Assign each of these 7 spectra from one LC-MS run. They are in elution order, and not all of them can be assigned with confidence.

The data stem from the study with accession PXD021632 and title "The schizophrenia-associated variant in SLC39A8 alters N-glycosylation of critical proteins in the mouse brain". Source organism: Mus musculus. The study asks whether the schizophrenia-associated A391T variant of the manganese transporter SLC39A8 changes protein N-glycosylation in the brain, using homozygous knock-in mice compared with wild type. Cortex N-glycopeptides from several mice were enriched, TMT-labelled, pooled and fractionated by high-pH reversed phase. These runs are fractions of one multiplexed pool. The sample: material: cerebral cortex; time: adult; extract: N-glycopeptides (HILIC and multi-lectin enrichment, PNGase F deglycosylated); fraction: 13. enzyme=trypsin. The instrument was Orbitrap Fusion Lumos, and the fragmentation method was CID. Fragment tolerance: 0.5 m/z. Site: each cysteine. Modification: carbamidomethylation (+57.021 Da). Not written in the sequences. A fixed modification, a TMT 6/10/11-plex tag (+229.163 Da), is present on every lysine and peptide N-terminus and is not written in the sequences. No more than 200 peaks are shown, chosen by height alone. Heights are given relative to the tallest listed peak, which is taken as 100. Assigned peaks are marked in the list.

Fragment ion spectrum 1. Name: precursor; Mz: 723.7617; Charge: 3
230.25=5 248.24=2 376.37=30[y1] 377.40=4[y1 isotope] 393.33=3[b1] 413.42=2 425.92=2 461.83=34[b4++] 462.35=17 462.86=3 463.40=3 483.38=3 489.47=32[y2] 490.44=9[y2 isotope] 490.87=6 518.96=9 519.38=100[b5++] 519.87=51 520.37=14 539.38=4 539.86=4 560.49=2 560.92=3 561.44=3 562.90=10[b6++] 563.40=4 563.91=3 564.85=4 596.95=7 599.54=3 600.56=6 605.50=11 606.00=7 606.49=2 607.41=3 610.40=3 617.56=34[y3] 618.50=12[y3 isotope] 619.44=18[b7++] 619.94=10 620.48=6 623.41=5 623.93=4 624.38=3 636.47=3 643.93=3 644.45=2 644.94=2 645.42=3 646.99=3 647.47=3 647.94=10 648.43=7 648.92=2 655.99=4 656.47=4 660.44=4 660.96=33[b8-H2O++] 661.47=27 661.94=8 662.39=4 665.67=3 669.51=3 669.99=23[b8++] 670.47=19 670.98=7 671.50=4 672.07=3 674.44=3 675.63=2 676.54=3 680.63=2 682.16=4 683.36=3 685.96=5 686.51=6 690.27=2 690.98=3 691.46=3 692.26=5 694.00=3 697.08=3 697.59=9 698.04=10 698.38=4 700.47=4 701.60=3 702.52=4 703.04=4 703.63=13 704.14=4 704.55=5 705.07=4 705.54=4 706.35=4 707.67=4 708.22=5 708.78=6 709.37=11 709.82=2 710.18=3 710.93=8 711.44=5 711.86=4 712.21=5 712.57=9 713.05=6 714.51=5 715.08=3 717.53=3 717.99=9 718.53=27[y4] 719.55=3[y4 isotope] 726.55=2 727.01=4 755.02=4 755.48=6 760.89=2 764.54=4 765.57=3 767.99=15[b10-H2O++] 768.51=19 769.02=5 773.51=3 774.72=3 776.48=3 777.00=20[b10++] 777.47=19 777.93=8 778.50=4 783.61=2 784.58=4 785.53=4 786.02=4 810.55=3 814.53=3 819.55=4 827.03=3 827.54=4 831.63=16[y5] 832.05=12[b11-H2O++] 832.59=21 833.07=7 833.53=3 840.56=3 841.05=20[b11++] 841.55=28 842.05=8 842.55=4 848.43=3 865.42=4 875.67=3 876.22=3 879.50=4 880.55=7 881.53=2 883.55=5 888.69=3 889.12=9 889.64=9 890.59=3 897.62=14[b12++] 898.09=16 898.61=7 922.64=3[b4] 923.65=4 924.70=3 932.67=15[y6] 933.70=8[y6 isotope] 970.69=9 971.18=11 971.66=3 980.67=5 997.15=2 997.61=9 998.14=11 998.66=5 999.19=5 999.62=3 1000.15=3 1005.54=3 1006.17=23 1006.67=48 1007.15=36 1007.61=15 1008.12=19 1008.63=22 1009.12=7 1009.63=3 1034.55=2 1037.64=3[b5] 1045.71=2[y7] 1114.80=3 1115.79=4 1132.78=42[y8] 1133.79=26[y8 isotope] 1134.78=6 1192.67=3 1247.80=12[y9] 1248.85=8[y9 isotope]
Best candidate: YGKN[+0.9840]DSLTLTQLK 95%
Formula: C89[13C]12H168N19[15N]3O29 | Matched intensity: 35% | Backbone bonds with an ion: 10 of 12 | Order not shown by the fragments: G2-N4

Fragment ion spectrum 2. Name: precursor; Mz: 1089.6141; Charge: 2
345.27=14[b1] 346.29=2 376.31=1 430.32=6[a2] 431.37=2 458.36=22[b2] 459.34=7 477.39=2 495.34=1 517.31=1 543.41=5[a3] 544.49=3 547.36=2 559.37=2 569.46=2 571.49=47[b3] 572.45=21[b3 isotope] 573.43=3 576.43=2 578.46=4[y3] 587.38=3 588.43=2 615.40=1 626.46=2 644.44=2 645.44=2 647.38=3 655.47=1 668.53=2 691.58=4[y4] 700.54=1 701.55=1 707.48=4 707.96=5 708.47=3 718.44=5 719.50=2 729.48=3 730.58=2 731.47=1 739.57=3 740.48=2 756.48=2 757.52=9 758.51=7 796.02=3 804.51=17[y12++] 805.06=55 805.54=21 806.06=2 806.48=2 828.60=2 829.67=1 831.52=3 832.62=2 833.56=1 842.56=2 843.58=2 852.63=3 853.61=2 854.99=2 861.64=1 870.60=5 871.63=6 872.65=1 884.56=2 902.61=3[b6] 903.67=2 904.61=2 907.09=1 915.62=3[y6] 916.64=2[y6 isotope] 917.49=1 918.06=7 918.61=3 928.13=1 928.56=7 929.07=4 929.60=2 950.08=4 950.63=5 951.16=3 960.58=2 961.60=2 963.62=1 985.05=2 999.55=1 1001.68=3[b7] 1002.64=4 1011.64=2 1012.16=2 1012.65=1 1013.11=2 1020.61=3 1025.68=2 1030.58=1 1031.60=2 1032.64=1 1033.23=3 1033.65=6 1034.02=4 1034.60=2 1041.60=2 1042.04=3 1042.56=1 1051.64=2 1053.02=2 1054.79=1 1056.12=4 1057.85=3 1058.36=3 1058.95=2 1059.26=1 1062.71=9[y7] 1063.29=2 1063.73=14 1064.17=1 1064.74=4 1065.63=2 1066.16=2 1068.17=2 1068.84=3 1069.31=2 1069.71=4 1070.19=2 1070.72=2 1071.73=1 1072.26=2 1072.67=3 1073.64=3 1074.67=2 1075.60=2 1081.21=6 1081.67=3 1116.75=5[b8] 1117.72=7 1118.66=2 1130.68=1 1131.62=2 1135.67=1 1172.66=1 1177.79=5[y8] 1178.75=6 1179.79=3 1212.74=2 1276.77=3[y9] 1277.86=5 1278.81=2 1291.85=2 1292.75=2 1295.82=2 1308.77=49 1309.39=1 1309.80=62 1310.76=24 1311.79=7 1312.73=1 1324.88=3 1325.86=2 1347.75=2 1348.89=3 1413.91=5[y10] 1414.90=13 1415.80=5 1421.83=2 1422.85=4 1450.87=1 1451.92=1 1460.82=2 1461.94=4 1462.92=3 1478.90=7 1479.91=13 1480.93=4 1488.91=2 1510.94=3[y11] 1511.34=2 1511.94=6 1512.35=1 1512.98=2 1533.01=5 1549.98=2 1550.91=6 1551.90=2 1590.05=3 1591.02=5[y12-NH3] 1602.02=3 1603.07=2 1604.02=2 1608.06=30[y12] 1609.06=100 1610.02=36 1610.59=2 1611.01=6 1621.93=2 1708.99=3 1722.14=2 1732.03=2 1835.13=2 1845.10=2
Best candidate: DLIPPHVN[+0.9840]FSHLTTK 95%
Formula: C95[13C]8H162N22[15N]2O27 | Matched intensity: 20% | Backbone bonds with an ion: 11 of 14 | Order not shown by the fragments: S10-H11, T13-K15

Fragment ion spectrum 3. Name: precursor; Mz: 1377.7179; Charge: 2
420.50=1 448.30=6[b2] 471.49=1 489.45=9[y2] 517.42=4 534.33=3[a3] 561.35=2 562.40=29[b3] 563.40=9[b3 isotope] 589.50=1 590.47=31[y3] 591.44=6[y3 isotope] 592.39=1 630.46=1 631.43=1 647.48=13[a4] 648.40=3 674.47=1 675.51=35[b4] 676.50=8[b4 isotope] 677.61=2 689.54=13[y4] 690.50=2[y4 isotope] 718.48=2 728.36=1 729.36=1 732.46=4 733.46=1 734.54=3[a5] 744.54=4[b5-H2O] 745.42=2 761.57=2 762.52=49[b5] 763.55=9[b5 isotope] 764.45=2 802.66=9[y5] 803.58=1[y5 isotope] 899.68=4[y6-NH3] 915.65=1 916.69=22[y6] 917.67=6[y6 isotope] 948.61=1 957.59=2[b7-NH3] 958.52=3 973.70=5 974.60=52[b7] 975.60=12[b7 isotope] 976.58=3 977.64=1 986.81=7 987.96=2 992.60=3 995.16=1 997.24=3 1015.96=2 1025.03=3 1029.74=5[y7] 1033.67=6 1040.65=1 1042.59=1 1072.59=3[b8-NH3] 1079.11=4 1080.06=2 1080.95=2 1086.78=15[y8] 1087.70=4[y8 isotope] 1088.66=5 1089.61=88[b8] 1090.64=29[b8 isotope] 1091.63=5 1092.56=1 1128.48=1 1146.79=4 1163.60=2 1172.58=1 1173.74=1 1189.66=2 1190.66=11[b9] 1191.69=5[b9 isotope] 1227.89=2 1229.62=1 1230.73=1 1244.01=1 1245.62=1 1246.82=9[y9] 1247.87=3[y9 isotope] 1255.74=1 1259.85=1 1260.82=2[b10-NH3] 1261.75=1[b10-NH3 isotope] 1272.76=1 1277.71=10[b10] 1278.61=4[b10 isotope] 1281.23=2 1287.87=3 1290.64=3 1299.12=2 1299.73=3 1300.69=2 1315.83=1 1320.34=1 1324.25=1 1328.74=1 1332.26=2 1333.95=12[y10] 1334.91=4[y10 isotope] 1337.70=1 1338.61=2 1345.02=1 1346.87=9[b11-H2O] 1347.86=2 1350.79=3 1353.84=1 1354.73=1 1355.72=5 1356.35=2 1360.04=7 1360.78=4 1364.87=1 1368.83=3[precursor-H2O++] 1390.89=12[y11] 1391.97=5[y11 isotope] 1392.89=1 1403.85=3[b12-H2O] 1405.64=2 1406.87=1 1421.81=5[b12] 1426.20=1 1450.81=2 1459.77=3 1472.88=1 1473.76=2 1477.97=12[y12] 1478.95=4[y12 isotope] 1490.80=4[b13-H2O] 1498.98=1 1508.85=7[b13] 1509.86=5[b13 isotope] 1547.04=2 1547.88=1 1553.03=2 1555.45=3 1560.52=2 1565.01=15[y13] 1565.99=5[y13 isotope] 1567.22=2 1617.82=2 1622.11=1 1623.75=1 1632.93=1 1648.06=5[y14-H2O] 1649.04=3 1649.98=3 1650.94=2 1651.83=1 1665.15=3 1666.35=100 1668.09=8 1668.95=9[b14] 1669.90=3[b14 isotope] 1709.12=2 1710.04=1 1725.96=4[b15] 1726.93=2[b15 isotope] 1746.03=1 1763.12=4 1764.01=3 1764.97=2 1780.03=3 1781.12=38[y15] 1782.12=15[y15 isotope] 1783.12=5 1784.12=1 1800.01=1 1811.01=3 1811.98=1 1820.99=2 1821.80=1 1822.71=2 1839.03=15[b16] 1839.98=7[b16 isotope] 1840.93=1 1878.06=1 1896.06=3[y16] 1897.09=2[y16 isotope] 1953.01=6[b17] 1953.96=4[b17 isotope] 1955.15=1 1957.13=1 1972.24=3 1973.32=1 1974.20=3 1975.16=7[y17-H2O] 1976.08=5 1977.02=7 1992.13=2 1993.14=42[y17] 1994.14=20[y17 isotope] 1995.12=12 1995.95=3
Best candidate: AFNISPN[+0.9840]DTSSGSCGINLVTLK 95%
Formula: C113[13C]8H198N28[15N]2O40S | Matched intensity: 67% | Backbone bonds with an ion: 19 of 21 | Order not shown by the fragments: A1-F2, L21-K22

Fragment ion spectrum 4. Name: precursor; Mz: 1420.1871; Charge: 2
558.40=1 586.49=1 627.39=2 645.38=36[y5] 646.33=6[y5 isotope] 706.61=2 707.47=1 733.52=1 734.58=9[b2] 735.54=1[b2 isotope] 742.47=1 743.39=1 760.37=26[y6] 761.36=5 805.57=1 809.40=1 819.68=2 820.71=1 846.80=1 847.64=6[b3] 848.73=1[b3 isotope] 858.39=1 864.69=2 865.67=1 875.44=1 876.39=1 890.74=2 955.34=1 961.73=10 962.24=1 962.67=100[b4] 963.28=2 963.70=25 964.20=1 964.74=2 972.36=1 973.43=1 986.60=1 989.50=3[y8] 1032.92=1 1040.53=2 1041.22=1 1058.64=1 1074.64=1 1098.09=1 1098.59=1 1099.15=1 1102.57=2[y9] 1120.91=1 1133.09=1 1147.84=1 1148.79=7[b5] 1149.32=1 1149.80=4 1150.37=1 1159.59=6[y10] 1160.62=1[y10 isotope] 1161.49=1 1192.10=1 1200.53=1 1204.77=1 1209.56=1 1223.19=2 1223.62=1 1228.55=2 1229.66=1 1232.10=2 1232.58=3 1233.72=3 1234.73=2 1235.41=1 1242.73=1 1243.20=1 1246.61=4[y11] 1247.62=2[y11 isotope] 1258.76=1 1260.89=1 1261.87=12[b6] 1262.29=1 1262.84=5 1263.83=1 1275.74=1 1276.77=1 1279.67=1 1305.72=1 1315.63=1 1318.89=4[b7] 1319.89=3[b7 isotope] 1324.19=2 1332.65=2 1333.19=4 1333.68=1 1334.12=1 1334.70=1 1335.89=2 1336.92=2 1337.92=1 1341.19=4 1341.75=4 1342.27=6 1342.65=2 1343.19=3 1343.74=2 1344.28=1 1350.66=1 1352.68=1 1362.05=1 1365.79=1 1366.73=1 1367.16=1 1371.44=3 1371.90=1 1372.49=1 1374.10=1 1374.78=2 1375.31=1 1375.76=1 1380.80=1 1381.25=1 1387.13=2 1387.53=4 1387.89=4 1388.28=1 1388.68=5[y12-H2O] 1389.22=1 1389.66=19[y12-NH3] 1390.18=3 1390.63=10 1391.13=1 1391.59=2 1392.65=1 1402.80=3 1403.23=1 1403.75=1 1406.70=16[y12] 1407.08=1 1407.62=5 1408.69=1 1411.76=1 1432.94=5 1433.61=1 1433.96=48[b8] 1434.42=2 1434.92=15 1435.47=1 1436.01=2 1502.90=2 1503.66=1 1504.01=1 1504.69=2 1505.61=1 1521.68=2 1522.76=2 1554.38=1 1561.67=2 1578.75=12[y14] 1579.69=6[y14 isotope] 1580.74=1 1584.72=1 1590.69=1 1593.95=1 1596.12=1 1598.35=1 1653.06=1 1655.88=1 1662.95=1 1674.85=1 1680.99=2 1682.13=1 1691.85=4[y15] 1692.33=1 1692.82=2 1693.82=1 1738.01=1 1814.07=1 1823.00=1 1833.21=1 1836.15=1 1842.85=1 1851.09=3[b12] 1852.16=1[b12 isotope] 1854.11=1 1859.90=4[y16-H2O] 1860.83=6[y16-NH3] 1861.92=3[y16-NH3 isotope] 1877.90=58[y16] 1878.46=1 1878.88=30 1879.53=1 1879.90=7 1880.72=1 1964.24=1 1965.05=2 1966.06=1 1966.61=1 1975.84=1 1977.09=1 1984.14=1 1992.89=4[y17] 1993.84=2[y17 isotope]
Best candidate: FKLDWLGN[+0.9840]CSGLNDDSYGYR 99%
Formula: C121[13C]8H189N29[15N]2O39S | Matched intensity: 57% | Backbone bonds with an ion: 13 of 19 | Order not shown by the fragments: F1-K2, N13-D14, S16-R20

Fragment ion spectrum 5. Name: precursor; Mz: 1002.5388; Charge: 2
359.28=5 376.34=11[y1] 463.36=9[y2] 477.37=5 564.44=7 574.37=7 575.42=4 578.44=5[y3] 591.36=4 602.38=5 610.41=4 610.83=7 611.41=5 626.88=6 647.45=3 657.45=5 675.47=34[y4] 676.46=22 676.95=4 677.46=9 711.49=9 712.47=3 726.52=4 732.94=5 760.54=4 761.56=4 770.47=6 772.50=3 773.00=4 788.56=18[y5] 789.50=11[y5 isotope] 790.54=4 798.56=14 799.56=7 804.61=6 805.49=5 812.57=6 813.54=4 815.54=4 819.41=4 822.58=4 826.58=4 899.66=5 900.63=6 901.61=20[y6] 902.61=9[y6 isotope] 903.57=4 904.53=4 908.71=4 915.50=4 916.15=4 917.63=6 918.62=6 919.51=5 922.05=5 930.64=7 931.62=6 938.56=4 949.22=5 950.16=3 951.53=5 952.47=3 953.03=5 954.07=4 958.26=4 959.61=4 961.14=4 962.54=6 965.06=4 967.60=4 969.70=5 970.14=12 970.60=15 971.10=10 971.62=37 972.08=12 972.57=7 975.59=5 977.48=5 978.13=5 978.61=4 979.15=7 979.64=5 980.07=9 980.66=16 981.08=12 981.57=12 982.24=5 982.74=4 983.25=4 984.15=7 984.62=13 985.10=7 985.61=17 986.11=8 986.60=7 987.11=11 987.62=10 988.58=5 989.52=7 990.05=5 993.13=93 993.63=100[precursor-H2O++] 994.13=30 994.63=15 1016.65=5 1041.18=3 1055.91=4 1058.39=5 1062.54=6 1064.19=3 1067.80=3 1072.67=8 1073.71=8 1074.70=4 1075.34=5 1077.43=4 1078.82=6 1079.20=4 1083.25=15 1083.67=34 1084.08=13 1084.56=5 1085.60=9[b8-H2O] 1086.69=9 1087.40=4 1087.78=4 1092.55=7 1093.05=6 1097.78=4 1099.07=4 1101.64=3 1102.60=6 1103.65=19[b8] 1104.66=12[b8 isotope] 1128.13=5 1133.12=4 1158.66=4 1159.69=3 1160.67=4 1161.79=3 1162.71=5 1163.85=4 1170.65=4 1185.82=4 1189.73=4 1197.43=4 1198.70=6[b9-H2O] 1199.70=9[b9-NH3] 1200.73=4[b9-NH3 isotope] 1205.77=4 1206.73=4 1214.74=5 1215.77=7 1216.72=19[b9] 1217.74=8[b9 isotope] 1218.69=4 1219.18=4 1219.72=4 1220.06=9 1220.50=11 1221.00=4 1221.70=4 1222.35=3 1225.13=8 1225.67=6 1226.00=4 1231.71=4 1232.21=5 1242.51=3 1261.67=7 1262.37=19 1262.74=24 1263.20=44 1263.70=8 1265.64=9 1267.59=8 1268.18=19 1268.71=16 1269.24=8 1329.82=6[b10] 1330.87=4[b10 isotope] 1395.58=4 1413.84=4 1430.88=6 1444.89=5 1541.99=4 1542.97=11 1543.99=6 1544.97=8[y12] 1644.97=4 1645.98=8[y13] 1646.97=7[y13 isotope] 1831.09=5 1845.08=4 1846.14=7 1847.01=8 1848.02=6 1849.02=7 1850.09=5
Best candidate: Q[+0.9840]TSGSWPQ[+0.9840]LIPDSK 95%
Formula: C84[13C]8H144N18[15N]2O29 | Matched intensity: 20% | Backbone bonds with an ion: 8 of 13 | Order not shown by the fragments: S3-Q8

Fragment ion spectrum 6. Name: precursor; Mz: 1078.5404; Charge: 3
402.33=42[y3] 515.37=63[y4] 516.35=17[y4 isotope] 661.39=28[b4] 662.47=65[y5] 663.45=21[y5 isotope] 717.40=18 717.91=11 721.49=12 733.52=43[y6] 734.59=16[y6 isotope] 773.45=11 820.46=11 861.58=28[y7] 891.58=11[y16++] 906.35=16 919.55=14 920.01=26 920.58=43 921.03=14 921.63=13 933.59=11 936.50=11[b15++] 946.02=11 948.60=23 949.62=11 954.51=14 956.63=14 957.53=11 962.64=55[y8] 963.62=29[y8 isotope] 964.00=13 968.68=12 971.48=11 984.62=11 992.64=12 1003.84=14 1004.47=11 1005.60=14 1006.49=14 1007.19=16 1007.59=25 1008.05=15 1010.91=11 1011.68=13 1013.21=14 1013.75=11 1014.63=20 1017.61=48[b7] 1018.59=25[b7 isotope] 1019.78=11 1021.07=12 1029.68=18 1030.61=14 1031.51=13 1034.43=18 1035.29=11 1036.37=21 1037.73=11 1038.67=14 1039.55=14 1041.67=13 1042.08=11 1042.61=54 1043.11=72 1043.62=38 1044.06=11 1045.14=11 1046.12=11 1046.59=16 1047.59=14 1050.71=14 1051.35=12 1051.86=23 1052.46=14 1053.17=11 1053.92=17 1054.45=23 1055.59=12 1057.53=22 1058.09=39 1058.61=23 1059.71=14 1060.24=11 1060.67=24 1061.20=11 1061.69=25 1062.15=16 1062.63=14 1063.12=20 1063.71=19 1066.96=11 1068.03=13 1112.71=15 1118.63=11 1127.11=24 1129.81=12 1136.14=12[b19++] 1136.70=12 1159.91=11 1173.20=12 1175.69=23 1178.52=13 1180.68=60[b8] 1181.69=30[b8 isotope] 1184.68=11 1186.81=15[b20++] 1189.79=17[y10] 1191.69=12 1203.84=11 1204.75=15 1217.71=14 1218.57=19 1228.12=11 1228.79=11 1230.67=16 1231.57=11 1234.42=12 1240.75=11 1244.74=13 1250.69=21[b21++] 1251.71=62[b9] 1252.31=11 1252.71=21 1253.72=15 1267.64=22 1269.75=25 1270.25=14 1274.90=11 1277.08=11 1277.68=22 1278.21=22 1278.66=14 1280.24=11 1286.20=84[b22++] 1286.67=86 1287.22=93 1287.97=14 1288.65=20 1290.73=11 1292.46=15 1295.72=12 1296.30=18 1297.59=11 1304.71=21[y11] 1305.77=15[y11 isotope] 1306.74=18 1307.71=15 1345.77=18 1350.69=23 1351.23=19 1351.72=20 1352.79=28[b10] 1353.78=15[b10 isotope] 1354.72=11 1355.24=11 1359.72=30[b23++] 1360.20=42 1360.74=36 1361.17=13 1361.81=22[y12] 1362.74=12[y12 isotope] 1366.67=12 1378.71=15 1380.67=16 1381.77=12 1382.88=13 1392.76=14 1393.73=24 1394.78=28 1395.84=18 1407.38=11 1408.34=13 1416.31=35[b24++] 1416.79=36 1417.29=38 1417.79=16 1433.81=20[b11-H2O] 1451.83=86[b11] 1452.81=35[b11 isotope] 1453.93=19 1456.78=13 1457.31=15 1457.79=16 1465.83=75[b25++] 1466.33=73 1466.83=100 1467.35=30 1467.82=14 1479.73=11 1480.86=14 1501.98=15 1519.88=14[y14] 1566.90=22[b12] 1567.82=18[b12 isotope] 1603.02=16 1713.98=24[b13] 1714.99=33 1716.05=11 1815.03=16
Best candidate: CGTLQDLYATVDFGTGN[+0.9840]NITQAFLVQR selected as M+1 85%
Formula: C139[13C]4H223N36[15N]O46S | Matched intensity: 30% | Backbone bonds with an ion: 18 of 26 | Order not shown by the fragments: C1-L4, Q5-L7, G14-T15, N18-I19, Q26-R27

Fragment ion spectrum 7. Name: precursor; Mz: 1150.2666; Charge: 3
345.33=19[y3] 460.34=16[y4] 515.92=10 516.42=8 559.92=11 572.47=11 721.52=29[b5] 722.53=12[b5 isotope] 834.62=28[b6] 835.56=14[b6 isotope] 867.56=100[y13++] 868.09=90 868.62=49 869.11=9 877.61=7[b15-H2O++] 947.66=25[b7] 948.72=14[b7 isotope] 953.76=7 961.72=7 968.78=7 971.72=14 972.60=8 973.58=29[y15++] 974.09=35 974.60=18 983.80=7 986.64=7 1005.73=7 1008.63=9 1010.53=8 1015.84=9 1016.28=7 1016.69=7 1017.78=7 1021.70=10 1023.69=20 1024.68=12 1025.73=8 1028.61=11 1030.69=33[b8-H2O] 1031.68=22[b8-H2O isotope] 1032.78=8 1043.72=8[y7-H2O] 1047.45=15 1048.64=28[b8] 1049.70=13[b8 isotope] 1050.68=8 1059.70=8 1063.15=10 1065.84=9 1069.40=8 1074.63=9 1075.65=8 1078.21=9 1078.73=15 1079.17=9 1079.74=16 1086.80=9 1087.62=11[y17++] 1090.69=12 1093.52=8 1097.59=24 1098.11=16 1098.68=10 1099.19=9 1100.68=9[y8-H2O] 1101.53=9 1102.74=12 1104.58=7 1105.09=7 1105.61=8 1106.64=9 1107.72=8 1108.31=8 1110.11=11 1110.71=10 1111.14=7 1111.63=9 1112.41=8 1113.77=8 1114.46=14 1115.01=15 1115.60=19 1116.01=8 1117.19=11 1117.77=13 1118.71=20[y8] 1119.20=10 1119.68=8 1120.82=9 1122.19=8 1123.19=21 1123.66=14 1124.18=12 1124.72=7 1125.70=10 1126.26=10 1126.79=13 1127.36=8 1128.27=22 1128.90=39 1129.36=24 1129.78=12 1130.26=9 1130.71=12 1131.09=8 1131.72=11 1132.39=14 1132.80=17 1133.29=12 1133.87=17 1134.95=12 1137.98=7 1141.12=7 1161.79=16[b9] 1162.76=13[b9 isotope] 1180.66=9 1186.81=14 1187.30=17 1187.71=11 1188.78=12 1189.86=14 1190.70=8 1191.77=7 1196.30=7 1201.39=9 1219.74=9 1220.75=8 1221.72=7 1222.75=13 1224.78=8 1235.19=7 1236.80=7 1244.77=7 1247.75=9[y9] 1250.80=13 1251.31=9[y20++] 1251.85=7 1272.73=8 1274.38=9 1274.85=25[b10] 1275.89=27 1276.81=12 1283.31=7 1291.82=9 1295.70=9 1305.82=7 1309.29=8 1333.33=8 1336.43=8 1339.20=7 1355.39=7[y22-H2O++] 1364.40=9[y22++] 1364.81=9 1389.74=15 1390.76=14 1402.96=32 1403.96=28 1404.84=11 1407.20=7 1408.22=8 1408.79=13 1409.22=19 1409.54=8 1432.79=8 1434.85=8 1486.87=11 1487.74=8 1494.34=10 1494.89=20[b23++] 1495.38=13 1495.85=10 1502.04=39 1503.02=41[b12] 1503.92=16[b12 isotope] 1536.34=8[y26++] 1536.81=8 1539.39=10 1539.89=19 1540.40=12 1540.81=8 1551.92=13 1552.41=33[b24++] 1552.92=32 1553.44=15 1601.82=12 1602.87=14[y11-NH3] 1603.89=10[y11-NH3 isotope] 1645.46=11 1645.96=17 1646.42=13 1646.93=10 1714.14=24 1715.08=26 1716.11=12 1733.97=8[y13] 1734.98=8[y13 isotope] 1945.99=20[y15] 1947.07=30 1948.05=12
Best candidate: FSAGELLTLLQ[+0.9840]VPDGGWWEGEKDDGLR selected as M+1 60% or FSAGELLTLLQVPDGGWWEGEKDDGLR selected as M+2 30%
Deamidation and a 13C precursor both add about 1 Da.